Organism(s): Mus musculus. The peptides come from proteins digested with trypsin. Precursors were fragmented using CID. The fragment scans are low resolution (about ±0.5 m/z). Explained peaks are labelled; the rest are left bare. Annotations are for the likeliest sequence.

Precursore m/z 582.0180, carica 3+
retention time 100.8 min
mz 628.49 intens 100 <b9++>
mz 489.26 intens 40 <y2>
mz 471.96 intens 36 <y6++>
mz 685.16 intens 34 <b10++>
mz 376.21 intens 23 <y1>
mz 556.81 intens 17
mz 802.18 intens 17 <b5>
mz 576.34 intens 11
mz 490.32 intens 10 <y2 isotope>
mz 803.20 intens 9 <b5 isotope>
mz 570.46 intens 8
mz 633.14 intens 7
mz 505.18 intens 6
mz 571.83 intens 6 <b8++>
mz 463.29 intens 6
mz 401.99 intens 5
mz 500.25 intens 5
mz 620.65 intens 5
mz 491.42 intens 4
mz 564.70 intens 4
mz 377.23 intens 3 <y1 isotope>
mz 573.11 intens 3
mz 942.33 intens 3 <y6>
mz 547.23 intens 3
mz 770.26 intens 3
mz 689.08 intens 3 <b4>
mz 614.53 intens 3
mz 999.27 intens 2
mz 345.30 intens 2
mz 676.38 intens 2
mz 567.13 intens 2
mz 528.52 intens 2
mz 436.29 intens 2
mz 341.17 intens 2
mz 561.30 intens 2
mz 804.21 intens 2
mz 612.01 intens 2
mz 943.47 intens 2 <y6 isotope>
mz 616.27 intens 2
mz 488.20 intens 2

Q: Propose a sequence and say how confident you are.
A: [TMT6plex]-YQPALPENILK[TMT6plex], probability 99%